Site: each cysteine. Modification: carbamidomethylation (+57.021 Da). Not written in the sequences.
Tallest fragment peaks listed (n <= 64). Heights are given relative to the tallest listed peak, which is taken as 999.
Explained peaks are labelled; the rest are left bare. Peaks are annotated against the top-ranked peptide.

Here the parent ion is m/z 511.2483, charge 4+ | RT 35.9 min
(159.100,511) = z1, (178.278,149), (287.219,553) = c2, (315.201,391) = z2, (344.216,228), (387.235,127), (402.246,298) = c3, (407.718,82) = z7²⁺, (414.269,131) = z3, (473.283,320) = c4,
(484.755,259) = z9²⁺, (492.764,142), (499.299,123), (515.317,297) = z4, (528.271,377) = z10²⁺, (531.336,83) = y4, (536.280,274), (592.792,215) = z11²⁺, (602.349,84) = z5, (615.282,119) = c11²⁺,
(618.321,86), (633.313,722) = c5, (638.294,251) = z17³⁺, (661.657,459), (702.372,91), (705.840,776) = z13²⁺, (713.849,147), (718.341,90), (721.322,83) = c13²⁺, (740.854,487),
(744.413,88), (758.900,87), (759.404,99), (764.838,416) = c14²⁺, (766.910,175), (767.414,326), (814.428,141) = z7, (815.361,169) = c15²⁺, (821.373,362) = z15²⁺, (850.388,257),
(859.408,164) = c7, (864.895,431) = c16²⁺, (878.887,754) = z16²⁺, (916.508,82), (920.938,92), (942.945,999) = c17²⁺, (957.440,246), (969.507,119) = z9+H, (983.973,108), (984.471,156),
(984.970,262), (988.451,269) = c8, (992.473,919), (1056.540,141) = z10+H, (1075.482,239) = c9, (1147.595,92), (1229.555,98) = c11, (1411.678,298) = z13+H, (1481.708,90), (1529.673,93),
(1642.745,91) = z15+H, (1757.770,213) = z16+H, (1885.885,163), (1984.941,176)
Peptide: LRDACEPESGPDPSTVRR
Confidence: 99%
Mods: only the fixed ones
Elemental formula: C82H136N28O31S
Precursor error: -0.3 ppm
Explained intensity: 64%
Cleavages seen: 14 of 17
Taxon: Mus musculus
Neutral mass: 2040.964 Da

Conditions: The biological source of the sample is Mus musculus. Enzymatic digestion was performed using trypsin. Fragmentation by ETD; spectra measured on LTQ Orbitrap.